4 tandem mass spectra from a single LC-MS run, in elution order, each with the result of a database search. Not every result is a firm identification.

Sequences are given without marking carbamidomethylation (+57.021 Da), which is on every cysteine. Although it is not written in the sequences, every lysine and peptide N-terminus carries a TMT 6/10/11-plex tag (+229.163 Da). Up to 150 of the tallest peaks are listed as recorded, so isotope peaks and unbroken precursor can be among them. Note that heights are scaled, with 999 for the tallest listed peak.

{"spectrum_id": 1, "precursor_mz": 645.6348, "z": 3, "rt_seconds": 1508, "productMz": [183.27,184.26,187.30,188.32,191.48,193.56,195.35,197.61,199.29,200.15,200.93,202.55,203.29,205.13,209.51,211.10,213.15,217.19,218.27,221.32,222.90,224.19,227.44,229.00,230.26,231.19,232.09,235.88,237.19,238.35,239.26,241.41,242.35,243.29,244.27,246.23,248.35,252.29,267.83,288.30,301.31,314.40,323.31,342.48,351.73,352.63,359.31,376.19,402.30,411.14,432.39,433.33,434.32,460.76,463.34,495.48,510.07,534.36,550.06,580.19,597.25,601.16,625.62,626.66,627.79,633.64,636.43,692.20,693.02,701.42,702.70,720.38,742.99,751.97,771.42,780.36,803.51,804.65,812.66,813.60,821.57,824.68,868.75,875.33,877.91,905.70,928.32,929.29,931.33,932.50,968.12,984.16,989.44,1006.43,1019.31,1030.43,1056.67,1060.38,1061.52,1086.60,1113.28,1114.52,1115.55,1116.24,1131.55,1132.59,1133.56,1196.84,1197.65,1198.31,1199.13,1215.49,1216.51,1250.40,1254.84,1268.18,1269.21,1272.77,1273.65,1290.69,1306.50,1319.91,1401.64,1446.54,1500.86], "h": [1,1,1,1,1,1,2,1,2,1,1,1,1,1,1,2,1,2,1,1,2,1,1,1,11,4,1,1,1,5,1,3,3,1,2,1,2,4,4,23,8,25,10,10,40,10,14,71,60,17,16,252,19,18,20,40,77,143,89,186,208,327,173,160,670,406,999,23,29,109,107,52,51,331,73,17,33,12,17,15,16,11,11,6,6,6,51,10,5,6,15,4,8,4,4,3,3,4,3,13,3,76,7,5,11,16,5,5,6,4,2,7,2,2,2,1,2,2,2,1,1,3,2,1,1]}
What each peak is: 376.19 [y1], 433.33 [y2], 534.36 [y3], 720.38 [y5], 625.62 [y9^2], 928.32 [b6], 1114.52 [b7], 636.43 [b9^2], 751.97 [b11^2], 803.51 [y6-H2O], 402.30 [y6-H2O^2], 495.48 [y7-H2O^2], 580.19 [b3-H2O], 627.79 [b9-H2O^2], 692.20 [b10-H2O^2], 702.70 [b11-H3PO4^2], 742.99 [b11-H2O^2], 701.42 [b10^2 or b5-H3PO4], 434.32 [y2 isotope], 804.65 [y6-H2O isotope], 929.29 [b6 isotope], 1115.55 [b7 isotope]
Candidates:
#1 NS(+79.97)SSNEWTGETGK | 40%
#2 NSSS(+79.97)NEWTGETGK | 30%
#3 NSS(+79.97)SNEWTGETGK | 30%
Protein match: Rho guanine nucleotide exchange factor TIAM2 (TIAM2, Q8IVF5) | Position in protein: 1500-1512 | Measured neutral mass: 1933.883 Da

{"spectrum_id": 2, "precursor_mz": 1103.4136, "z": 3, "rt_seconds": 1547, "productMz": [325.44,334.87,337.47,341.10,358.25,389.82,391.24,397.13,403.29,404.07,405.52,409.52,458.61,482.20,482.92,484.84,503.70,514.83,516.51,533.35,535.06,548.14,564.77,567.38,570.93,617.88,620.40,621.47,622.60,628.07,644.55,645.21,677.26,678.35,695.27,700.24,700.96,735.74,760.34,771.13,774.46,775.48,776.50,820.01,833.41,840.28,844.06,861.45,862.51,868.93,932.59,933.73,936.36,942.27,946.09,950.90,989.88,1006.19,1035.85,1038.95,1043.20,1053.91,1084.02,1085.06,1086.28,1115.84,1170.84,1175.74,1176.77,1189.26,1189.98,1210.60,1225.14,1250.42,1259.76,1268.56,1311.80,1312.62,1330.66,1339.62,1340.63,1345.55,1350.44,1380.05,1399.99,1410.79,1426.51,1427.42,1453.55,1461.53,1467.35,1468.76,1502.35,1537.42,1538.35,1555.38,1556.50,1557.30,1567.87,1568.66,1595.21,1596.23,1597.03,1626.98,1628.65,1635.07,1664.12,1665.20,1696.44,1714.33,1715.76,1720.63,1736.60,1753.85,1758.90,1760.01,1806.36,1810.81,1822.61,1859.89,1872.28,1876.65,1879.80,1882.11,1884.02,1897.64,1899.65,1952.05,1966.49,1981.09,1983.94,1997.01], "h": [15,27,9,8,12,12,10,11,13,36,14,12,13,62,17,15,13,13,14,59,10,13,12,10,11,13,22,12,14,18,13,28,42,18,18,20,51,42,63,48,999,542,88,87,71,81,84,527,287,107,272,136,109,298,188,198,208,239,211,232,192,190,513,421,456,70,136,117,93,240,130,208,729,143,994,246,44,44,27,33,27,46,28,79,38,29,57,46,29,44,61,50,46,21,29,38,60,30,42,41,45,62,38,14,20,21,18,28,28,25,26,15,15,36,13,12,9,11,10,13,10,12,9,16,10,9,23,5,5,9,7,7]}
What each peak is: 533.35 [y4], 620.40 [y5], 677.26 [y6], 774.46 [y7], 861.45 [y8], 932.59 [y9], 1311.80 [y12], 1426.51 [y13], 482.20 [b2], 645.21 [b3], 760.34 [b4], 1467.35 [b9], 942.27 [b13^2], 1043.20 [b15^2], 1189.26 [b17^2], 1567.87 [b25^2], 1899.65 [b14-H3PO4], 1175.74 [b18-H3PO4^2], 1339.62 [b22-H3PO4^2], 621.47 [y5 isotope], 678.35 [y6 isotope], 775.48 [y7 isotope], 862.51 [y8 isotope], 933.73 [y9 isotope], 1312.62 [y12 isotope], 1427.42 [y13 isotope]
Candidates:
#1 HDYDDS(+79.97)S(+79.97)EEQSAEDSYEASPGSETQR | 45%
#2 HDYDDS(+79.97)SEEQS(+79.97)AEDSYEASPGSETQR | 25%
#3 HDYDDSS(+79.97)EEQS(+79.97)AEDSYEASPGSETQR | 15%
Protein match: RNA-binding protein 10 (RBM10, P98175) | Position in protein: 55-80 | Measured neutral mass: 3307.219 Da

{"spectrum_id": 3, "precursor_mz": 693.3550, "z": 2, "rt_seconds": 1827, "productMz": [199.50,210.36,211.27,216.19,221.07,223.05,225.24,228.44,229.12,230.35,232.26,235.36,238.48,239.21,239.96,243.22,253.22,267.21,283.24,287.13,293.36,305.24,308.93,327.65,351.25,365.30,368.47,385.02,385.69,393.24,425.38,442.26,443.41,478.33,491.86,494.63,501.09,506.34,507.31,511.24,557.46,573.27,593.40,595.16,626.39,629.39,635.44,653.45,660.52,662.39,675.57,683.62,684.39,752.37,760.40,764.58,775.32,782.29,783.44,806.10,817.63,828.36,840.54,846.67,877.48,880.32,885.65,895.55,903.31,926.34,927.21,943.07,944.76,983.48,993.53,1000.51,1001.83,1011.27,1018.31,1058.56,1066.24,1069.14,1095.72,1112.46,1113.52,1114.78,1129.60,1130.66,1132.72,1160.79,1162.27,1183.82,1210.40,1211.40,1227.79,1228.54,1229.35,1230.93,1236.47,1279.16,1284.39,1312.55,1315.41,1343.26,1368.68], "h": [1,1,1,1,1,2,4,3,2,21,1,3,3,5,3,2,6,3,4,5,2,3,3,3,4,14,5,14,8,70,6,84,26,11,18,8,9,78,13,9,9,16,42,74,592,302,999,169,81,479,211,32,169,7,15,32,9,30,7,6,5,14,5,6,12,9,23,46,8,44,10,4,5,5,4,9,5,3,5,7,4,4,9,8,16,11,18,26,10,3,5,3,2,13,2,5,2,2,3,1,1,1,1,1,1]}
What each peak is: 442.26 [y4], 626.39 [y6], 393.24 [b1], 506.34 [b2], 593.40 [b3], 782.29 [y8-H3PO4], 895.55 [y9-H3PO4], 662.39 [b4-H3PO4], 926.34 [b6-H2O], 1000.51 [b8-H3PO4], 684.39 [precursor-H2O^2], 443.41 [y4 isotope], 507.31 [b2 isotope], 783.44 [y8-H3PO4 isotope], 927.21 [b6-H2O isotope]
Candidates:
#1 YLSS(+79.97)PSGPLR | 98%
PTMs: phosphorylation on S4 | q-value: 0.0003 | Protein match: Microtubule organization protein AKNA (AKNA, Q7Z591) | Position in protein: 994-1003 | Measured neutral mass: 1384.695 Da

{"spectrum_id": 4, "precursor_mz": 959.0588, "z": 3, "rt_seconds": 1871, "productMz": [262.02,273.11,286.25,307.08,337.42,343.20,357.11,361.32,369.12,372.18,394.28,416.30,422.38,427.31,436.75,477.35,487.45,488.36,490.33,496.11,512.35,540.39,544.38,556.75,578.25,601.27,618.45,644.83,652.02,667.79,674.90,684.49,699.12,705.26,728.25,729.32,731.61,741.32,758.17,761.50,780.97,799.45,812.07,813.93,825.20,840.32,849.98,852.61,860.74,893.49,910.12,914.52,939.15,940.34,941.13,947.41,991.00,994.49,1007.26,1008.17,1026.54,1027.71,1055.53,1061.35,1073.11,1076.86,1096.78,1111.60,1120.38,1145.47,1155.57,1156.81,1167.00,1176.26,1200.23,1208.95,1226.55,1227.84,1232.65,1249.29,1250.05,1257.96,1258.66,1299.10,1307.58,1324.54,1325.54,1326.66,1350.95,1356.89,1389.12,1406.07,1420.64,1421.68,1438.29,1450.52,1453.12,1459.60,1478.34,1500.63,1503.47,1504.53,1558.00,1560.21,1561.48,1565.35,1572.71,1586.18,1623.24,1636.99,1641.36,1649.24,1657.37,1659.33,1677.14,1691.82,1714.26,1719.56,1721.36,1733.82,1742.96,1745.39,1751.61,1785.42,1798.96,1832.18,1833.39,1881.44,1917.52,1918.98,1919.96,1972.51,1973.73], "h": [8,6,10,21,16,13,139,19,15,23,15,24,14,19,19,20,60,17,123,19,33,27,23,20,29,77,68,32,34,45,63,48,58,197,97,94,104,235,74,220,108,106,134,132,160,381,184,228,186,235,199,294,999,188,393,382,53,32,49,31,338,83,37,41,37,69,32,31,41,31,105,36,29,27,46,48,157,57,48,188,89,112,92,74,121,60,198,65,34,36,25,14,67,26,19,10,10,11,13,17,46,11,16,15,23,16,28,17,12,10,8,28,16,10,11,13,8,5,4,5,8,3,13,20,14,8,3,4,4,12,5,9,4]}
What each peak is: 490.33 [y4], 618.45 [y5], 705.26 [y6], 852.61 [y7], 939.15 [y8], 1026.54 [y9], 1155.57 [y10], 578.25 [y10^2], 1226.55 [y11], 728.25 [y14^2], 813.93 [y16^2], 1111.60 [y21^2], 372.18 [b2], 487.45 [b3], 1120.38 [b8], 1420.64 [b11], 761.50 [b12^2], 825.20 [b14^2], 860.74 [b15^2], 1257.96 [b22^2], 1307.58 [b23^2], 1350.95 [b24^2], 601.27 [y5-NH3], 941.13 [y19-H3PO4^2], 684.49 [b5-H3PO4], 1503.47 [b12-H2O], 1561.48 [b13-NH3], 780.97 [b13-H2O^2], 812.07 [b15-H3PO4^2], 1076.86 [b19-H2O^2], 1208.95 [b22-H3PO4^2], 1258.66 [b23-H3PO4^2], 1249.29 [b9 or b22-H2O^2], 488.36 [b3 isotope], 940.34 [y8 isotope], 1027.71 [y9 isotope], 1421.68 [b11 isotope], 1504.53 [b12-H2O isotope]
Candidates:
#1 AADS(+79.97)QNS(+79.97)GEGNTGAAESSFSQEVSR | 99%
PTMs: phosphorylation on S4 and phosphorylation on S7 | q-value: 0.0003 | Protein match: Nucleoprotein TPR (TPR, P12270) | Position in protein: 2031-2055 | Measured neutral mass: 2874.155 Da

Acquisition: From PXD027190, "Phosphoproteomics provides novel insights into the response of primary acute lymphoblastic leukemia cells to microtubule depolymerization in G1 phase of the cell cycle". Species sampled: Homo sapiens. The study asks which protein expression and phosphorylation changes follow microtubule depolymerization by vincristine in G1-phase primary acute lymphoblastic leukemia cells. Elutriated G1 cells were treated with vehicle or vincristine for 12 h, with or without palbociclib pretreatment to block death induction, in biological triplicate and measured by TMT-multiplexed phosphoproteomics and total proteomics. RIPA lysis, FASP trypsin/LysC digestion, TMT10-plex labelling, TiO2 and Fe-NTA phosphopeptide enrichment, basic pH RP fractionation into 18 super-fractions, nanoLC C18, Orbitrap Fusion Lumos SPS-MS3. Sample details: strain: ALL-5 primary acute lymphoblastic leukemia cells; material: cells (G1 phase, elutriated); health: acute lymphoblastic leukemia; medium: Iscove's Modified Dulbecco's Medium with supplements; extract: phosphopeptide enriched (TiO2 and Fe-NTA). Digestion was done with trypsin. MS/MS acquired on Orbitrap Fusion Lumos. MS2 resolution: low (0.5 m/z tolerance).